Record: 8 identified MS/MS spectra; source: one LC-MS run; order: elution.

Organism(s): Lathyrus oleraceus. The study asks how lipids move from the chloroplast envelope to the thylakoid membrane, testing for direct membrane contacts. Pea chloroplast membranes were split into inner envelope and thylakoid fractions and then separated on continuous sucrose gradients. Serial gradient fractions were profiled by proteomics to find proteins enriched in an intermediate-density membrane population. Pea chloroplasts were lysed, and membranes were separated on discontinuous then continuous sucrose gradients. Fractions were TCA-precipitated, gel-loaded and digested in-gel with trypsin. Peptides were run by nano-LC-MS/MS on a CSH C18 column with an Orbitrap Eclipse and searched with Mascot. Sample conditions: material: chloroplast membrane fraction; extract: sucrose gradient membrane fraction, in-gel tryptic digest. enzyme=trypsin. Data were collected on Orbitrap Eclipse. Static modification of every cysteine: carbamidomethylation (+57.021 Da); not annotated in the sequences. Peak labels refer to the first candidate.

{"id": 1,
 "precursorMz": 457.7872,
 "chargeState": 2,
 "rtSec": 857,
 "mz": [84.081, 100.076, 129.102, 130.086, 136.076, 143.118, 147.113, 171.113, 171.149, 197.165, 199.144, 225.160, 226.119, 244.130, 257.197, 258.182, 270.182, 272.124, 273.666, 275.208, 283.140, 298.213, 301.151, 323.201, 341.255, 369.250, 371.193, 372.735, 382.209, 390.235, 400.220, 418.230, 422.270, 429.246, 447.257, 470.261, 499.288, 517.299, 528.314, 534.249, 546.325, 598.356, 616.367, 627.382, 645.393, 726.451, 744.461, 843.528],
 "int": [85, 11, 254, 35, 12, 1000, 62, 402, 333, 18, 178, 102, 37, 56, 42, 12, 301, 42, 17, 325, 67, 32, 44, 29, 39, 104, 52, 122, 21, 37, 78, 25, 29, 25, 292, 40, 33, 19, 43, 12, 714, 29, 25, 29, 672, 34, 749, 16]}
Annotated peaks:
- y1 +K, 147.113
- y2 +K, 275.208
- y3 +D, 390.235
- y4 +G, 447.257
- y5 +V, 546.325
- y5^2+, 273.666
- y6 +V, 645.393
- y6^2+, 323.201
- y7 +V, 744.461
- y7^2+, 372.735
- y8 +V, 843.528
- y8^2+, 422.270
- b2 +AV, 171.113
- b3 +V, 270.182
- b4 +V, 369.250
- y1-H2O, 129.102
- y1-NH3, 130.086
- y2-H2O, 257.197
- y2-NH3, 258.182
- y4-H2O, 429.246
- y5-H2O, 528.314
- y6-H2O, 627.382
- y7-H2O, 726.451
- a2, 143.118
- a4, 341.255
- VV-CO internal, 171.149
- VV internal, 199.144
- DK internal, 244.130
- VGD internal, 272.124
- VVV internal, 298.213
- GDK internal, 301.151
- VVGD internal, 371.193
- VGDK internal, 400.220
- Imm-K-NH3, 84.081
Suggested sequence: AVVVVGDKK (prob. 99%)
Mods: none
Precursor mass error: +0.2 ppm
Backbone bonds with an ion: 8 of 8
Source protein: Small ribosomal subunit protein uS5c (KIW84_072995, A0A9D4ZVY5)
Residues the ladder does not order: none

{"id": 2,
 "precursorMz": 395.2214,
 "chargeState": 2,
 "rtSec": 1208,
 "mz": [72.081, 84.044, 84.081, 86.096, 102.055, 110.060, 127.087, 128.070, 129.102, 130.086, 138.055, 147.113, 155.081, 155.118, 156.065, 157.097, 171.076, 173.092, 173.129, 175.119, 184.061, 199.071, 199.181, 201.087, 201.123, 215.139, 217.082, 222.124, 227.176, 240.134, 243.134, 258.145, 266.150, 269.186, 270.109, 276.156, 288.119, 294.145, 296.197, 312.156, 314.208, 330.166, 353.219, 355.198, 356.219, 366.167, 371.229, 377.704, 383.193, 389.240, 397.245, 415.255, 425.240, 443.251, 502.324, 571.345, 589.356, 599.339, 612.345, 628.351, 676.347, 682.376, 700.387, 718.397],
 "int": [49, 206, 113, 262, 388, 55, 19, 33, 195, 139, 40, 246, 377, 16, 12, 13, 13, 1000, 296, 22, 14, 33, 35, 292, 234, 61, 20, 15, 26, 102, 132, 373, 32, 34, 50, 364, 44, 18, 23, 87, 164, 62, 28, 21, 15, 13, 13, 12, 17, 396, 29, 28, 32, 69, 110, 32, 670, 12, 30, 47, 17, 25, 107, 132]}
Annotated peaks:
- y1 +K, 147.113
- y2 +E, 276.156
- y3 +L, 389.240
- y4 +L, 502.324
- y5 +S, 589.356
- y6 +E, 718.397
- b2 +AE, 201.087
- b3 +S, 288.119
- y1-H2O, 129.102
- y1-NH3, 130.086
- y2-H2O, 258.145
- y3-H2O, 371.229
- y5-H2O, 571.345
- y6-H2O, 700.387
- b3-H2O, 270.109
- b4-H2O, 383.193
- a2, 173.092
- SL-CO internal, 173.129
- ES-H2O internal, 199.071
- LL-CO internal, 199.181
- SL internal, 201.123
- LE-CO internal, 215.139
- ES internal, 217.082
- LL internal, 227.176
- LE internal, 243.134
- SLL-H2O internal, 296.197
- ESL-H2O internal, 312.156
- SLL internal, 314.208
- ESL internal, 330.166
- LLE internal, 356.219
- ESLL internal, 443.251
- Imm-E-H2O, 84.044
- Imm-K-NH3, 84.081
- Imm-L/I, 86.096
- Imm-E, 102.055
Suggested sequence: AESLLEK (prob. 99%)
Mods: none
Precursor mass error: +0.3 ppm
Backbone bonds with an ion: 6 of 6
Source protein: SLH domain-containing protein (KIW84_012805, A0A9D5BIE7)
Residues the ladder does not order: none

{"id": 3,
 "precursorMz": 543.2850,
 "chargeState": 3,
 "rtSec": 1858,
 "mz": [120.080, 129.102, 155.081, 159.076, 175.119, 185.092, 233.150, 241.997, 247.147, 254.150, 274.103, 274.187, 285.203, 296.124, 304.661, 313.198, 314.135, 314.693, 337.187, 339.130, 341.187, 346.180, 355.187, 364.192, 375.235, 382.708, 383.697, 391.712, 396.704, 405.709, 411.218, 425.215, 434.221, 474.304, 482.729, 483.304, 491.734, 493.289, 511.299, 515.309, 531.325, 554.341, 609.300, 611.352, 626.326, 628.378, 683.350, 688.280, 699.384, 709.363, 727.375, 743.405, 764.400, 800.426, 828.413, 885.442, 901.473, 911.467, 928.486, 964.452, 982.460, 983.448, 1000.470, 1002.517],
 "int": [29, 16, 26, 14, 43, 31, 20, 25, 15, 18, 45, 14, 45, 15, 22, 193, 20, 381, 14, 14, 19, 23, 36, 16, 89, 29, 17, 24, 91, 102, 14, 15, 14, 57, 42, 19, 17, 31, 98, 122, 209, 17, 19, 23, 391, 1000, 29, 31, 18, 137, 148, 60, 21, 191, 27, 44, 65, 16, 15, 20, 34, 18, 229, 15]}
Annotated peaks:
- y1 +R, 175.119
- y2 +V, 274.187
- y3 +T, 375.235
- y4 +V, 474.304
- y5 +G, 531.325
- y6 +P, 628.378
- y6^2+, 314.693
- y7 +D, 743.405
- y8 +G, 800.426
- y9 +T, 901.473
- y10 +T, 1002.517
- b3 +RGV, 313.198
- b5 +PT, 511.299
- b6 +D, 626.326
- b7 +T, 727.375
- b7^2+, 364.192
- b9 +TG, 885.442
- b10 +D, 1000.470
- y6-NH3, 611.352
- y8-H2O^2+, 391.712
- b5-H2O, 493.289
- b5-H2O^2+, 247.147
- b6-NH3, 609.300
- b6-H2O^2+, 304.661
- b7-H2O, 709.363
- b7-H2O^2+, 355.187
- b8-H2O^2+, 405.709
- b9-H2O^2+, 434.221
- b10-H2O, 982.460
- b10-NH3, 983.448
- b10-H2O^2+, 491.734
- a3, 285.203
- a5, 483.304
- a7, 699.384
- PG internal, 155.081
- TG internal, 159.076
- GVP internal, 254.150
- TGD internal, 274.103
- PTD-H2O internal, 296.124
- PTD internal, 314.135
Suggested sequence: RGVPTDTTGDPGVTVR (prob. 99%)
Mods: none
Precursor mass error: +0.4 ppm
Backbone bonds with an ion: 12 of 15
Source protein: Long chain acyl-CoA synthetase 9 (KIW84_061175, A0A9D5A3T3)
Residues the ladder does not order: R1-V3, P4-T5

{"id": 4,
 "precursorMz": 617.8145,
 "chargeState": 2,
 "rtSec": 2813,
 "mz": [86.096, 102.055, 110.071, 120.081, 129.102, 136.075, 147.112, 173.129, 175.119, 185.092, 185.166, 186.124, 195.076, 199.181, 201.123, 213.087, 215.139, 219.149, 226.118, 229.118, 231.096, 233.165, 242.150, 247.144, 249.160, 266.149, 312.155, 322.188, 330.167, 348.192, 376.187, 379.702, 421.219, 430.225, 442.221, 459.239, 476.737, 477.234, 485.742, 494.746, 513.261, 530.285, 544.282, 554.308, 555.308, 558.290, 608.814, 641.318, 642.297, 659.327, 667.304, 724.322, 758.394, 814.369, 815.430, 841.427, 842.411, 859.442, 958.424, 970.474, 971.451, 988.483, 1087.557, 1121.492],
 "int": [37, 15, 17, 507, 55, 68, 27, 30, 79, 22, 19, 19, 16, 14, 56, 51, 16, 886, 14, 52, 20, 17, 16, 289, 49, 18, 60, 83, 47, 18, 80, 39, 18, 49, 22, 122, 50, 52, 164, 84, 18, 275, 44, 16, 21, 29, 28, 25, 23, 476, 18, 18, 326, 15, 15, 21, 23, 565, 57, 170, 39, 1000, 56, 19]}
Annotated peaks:
- y1 +R, 175.119
- y2 +F, 322.188
- y4 +AH, 530.285
- y5 +E, 659.327
- y5^2+, 330.167
- y6 +V, 758.394
- y6^2+, 379.702
- y7 +T, 859.442
- y7^2+, 430.225
- y8 +E, 988.483
- y8^2+, 494.746
- y9 +V, 1087.557
- y9^2+, 544.282
- b2 +FV, 247.144
- b3 +E, 376.187
- b4 +T, 477.234
- y3-NH3, 442.221
- y4-NH3, 513.261
- y5-H2O, 641.318
- y5-NH3, 642.297
- y7-H2O, 841.427
- y7-NH3, 842.411
- y7-H2O^2+, 421.219
- y8-H2O, 970.474
- y8-NH3, 971.451
- y8-H2O^2+, 485.742
- b5-H2O, 558.290
- a2, 219.149
- a3, 348.192
- precursor-H2O^2+, 608.814
- TV-CO internal, 173.129
- TV internal, 201.123
- ET-H2O internal, 213.087
- VE internal, 229.118
- ET internal, 231.096
- Imm-E, 102.055
- Imm-H, 110.071
- Imm-F, 120.081
Suggested sequence: FVETVEAHFR (prob. 99%)
Mods: none
Precursor mass error: +0.2 ppm
Backbone bonds with an ion: 8 of 9
Residues the ladder does not order: A7-H8

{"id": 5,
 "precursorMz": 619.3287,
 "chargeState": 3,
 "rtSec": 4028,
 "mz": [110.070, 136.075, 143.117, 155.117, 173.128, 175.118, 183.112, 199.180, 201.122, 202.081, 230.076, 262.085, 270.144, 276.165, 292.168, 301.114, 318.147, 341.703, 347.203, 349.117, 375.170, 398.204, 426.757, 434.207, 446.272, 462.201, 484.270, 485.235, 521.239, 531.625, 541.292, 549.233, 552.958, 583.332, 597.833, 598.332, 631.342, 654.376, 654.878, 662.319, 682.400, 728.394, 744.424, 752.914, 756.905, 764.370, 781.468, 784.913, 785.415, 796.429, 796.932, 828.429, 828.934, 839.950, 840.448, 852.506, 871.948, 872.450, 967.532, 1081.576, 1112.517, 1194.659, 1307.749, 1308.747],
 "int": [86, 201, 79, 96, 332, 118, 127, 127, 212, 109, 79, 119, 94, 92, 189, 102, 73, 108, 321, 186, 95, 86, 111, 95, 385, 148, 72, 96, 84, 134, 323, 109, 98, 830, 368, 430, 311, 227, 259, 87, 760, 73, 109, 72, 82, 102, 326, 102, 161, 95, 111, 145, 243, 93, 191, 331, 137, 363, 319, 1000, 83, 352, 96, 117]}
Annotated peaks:
- y1 +R, 175.118
- y2 +T, 276.165
- y3 +A, 347.203
- y4 +V, 446.272
- y5 +H, 583.332
- y5^2+, 292.168
- y6 +V, 682.400
- y6^2+, 341.703
- y7 +V, 781.468
- y8 +A, 852.506
- y8^2+, 426.757
- y9 +D, 967.532
- y9^2+, 484.270
- y10 +N, 1081.576
- y10^2+, 541.292
- y11 +I, 1194.659
- y11^2+, 597.833
- y12 +L, 1307.749
- y12^2+, 654.376
- y15^2+ +GGM(ox), 784.913
- y16^2+ +S, 828.429
- y17^2+ +S, 871.948
- b2 +IS, 201.122
- b6, 549.233
- b7 +L, 662.319
- y15-CH4SO^2+, 752.914
- y16-CH4SO^2+, 796.429
- y17-CH4SO^2+, 839.950
- b2-H2O, 183.112
- b3-H2O, 270.144
- b6-CH4SO, 485.235
- a2, 173.128
- a6, 521.239
- SGG internal, 202.081
- ND internal, 230.076
- GGM(ox) internal, 262.085
- NDA internal, 301.114
- GM(ox)L internal, 318.147
- SGGM(ox) internal, 349.117
- GGM(ox)L internal, 375.170
- Imm-H, 110.070
- y11^2+ iso1, 598.332
- y12^2+ iso1, 654.878
- y15^2+ iso1, 785.415
- y16-CH4SO^2+ iso1, 796.932
- y16^2+ iso1, 828.934
- y12 iso1, 1308.747
Suggested sequence: ISSGGM(ox)LINDAVVHVATR (prob. 99%)
Mods: oxidation on M6
Precursor mass error: +1.1 ppm
Backbone bonds with an ion: 15 of 17
Source protein: Aldehyde dehydrogenase (KIW84_071226, A0A9D4ZSW1)
Residues the ladder does not order: G4-M6

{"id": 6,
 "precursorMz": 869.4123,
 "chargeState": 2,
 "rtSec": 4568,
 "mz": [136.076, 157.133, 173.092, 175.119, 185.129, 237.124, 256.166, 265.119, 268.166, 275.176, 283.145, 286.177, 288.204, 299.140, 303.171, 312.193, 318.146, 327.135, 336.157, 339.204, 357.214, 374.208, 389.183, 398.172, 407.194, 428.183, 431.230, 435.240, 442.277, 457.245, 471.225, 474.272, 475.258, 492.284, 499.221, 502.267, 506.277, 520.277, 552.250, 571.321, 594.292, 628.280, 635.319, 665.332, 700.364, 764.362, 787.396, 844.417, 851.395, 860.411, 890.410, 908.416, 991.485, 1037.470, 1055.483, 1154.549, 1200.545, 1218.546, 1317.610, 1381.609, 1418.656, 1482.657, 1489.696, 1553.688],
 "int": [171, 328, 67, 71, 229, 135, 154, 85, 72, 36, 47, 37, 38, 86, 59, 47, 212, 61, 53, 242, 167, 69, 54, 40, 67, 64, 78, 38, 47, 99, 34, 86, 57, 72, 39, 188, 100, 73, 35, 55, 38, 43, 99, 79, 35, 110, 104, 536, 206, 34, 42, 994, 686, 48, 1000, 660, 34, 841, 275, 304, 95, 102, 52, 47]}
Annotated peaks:
- y1 +R, 175.119
- y2 +I, 288.204
- y3 +M(ox), 435.240
- y4 +A, 506.277
- y5 +E, 635.319
- y6 +E, 764.362
- y7 +S, 851.395
- y8 +G, 908.416
- y9 +F, 1055.483
- y10 +Y, 1218.546
- y11 +Y, 1381.609
- y12 +T, 1482.657
- y13 +A, 1553.688
- b2 +AL, 185.129
- b3 +A, 256.166
- b4 +T, 357.214
- b5 +Y, 520.277
- y4-CH4SO, 442.277
- y5-CH4SO, 571.321
- y6-CH4SO, 700.364
- y7-CH4SO, 787.396
- y8-CH4SO, 844.417
- y8-H2O, 890.410
- y9-CH4SO, 991.485
- y9-H2O, 1037.470
- y10-CH4SO, 1154.549
- y10-H2O, 1200.545
- y11-CH4SO, 1317.610
- y12-CH4SO, 1418.656
- y13-CH4SO, 1489.696
- b4-H2O, 339.204
- b5-H2O, 502.267
- b6-H2O, 665.332
- a2, 157.133
- a5, 492.284
- precursor-H2O^2+, 860.411
- AT internal, 173.092
- TY-CO internal, 237.124
- TY internal, 265.119
- LAT-H2O internal, 268.166
- LAT internal, 286.177
- YY-CO internal, 299.140
- ATY-H2O internal, 318.146
- YY internal, 327.135
- ATY internal, 336.157
- TYY internal, 428.183
- ATYY internal, 499.221
- Imm-Y, 136.076
Suggested sequence: ALATYYFGSEEAM(ox)IR (prob. 99%)
Mods: oxidation on M13
Precursor mass error: +1.2 ppm
Backbone bonds with an ion: 13 of 14
Source protein: Uncharacterized protein (KIW84_071019, A0A9D4VH92)
Residues the ladder does not order: A1-L2

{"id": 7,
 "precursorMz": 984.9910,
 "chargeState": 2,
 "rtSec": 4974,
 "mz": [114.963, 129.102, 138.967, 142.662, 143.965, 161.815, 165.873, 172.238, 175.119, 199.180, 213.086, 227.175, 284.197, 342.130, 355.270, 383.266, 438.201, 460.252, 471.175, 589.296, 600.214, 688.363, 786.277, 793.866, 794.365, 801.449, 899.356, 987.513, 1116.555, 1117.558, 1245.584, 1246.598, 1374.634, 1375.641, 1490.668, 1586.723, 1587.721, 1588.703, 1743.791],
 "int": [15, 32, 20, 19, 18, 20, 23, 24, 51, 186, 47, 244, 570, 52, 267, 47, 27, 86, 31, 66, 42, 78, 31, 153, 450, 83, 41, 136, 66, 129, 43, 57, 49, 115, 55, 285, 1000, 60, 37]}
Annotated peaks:
- y1 +R, 175.119
- y4 +GVE, 460.252
- y5 +E, 589.296
- y6 +V, 688.363
- y7 +I, 801.449
- y9 +GE, 987.513
- y10 +E, 1116.555
- y11 +E, 1245.584
- y12 +E, 1374.634
- y14 +PD, 1586.723
- y14^2+, 793.866
- b2 +IL, 227.175
- b3 +G, 284.197
- b4 +V, 383.266
- a2, 199.180
- a4, 355.270
- PD internal, 213.086
- PDE internal, 342.130
- PDEE internal, 471.175
- PDEEE internal, 600.214
- y11 iso1, 1246.598
Suggested sequence: ILGVPDEEEGEIVEGVER (prob. 99%)
Mods: none
Precursor mass error: -0.7 ppm
Backbone bonds with an ion: 12 of 17
Source protein: Adenine nucleotide transporter bt1 (KIW84_060801, A0A9D4W3W1)
Residues the ladder does not order: P5-D6, G10-E11, G15-E17

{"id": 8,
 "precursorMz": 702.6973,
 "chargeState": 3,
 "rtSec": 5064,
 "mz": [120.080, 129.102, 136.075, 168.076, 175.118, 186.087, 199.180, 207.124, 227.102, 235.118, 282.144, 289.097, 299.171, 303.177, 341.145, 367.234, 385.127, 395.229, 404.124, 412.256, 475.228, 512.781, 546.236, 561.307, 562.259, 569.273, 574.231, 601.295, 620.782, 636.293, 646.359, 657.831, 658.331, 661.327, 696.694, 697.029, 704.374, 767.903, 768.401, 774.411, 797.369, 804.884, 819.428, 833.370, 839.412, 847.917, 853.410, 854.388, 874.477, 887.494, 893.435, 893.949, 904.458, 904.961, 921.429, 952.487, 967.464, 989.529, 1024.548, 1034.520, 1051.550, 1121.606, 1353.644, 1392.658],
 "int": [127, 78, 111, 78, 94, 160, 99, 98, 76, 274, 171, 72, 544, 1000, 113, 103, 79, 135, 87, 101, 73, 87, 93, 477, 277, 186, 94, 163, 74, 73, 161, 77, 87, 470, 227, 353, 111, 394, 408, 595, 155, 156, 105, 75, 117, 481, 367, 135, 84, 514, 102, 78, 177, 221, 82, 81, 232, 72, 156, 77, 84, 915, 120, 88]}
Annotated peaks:
- y1 +R, 175.118
- y2 +Q, 303.177
- y4 +GD, 475.228
- y5 +S, 562.259
- y6 +V, 661.327
- y7 +I, 774.411
- y8 +L, 887.494
- y9 +H, 1024.548
- y9^2+, 512.781
- y10 +P, 1121.606
- y10^2+, 561.307
- y12^2+ +GL, 646.359
- y15^2+ +GAD, 767.903
- y16^2+ +C, 847.917
- y17^2+ +L, 904.458
- b2 +QG, 186.087
- b3 +L, 299.171
- b4 +L, 412.256
- y18-NH3^2+, 952.487
- b2-H2O, 168.076
- b3-NH3, 282.144
- b4-NH3, 395.229
- b8-H2O, 797.369
- b9-H2O, 854.388
- b10-H2O, 967.464
- b12-H2O^2+, 601.295
- b13-H2O^2+, 657.831
- b13-NH3^2+, 658.331
- b18-NH3^2+, 893.949
- precursor-H2O^3+, 696.694
- PH-CO internal, 207.124
- PH internal, 235.118
- CGA internal, 289.097
- CGAD internal, 404.124
- precursor-H2O^3+ iso1, 697.029
- y15^2+ iso1, 768.401
- y17^2+ iso1, 904.961
Suggested sequence: QGLLCGADGLPHLIVSGDQR (prob. 99%)
Mods: only the fixed ones
Precursor mass error: +0.6 ppm
Backbone bonds with an ion: 14 of 19
Residues the ladder does not order: Q1-G2, G6-D8, G9-L10, G17-D18